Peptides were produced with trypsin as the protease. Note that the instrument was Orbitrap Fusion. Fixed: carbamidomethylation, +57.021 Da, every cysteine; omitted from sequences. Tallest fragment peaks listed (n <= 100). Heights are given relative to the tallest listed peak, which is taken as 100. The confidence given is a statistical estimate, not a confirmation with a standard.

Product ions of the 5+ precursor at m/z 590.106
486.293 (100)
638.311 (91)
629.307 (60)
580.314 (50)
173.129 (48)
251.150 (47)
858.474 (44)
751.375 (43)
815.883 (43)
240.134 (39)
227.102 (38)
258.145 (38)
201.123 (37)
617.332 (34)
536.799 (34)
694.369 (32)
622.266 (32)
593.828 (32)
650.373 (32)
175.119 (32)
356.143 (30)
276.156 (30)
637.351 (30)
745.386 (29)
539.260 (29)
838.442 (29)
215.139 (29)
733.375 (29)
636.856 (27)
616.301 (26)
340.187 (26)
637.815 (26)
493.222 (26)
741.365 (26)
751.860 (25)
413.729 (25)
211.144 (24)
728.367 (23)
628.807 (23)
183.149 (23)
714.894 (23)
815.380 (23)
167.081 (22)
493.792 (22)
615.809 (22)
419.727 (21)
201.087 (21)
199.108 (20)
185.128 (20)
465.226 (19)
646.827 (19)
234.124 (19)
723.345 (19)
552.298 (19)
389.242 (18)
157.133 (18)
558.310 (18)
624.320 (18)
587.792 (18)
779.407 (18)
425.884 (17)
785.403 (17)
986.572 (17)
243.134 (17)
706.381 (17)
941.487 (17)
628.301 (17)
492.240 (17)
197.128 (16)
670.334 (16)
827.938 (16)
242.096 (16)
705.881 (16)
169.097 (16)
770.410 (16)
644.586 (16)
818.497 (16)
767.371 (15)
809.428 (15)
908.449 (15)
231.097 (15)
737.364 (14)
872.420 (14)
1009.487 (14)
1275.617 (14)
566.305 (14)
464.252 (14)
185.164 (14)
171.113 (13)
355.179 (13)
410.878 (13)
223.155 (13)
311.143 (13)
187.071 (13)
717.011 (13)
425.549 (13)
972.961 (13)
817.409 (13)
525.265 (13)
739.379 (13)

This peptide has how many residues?
Its length is 25 residues.

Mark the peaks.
[(276.156, "y2 +EK"), (389.242, "y3 +L"), (486.293, "y4 +P"), (617.332, "y5 +M"), (745.386, "y6 +Q"), (858.474, "y7 +L"), (986.572, "y8 +K"), (493.792, "y8^2+"), (558.310, "y9^2+ +E"), (593.828, "y10^2+ +A"), (650.373, "y11^2+ +L"), (714.894, "y12^2+ +E"), (779.407, "y13^2+ +E"), (827.938, "y14^2+ +P"), (552.298, "y14^3+"), (646.827, "b11^2+"), (258.145, "y2-18"), (728.367, "y6-17"), (705.881, "y12-18^2+"), (706.381, "y12-17^2+"), (770.410, "y13-18^2+"), (242.096, "b2-18"), (355.179, "b3-18"), (492.240, "b4-18"), (493.222, "b4-17"), (622.266, "b5-17"), (311.143, "b5-18^2+"), (539.260, "b9-17^2+"), (587.792, "b10-17^2+"), (1275.617, "b11-17"), (637.815, "b11-18^2+"), (638.311, "b11-17^2+"), (815.380, "b14-18^2+"), (815.883, "b14-17^2+"), (872.420, "b15-17^2+"), (340.187, "PLE internal"), (356.143, "PEE internal")]

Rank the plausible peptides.
QMLHEIGREPTPEELAEKLQMPLEK (confidence 0.99)

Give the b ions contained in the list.
b11.

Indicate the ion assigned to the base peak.
m/z 486.293 is labelled y4, which refers to the last 4 residues (PLEK), charge 1+.

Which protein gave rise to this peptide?
RNA polymerase sigma factor RpoD (rpoD, Q5LSL7, Ruegeria pomeroyi), residues 516 to 540.

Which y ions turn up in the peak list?
y2, y3, y4, y5, y6, y7, y8, y9, y10, y11, y12, y13 and y14.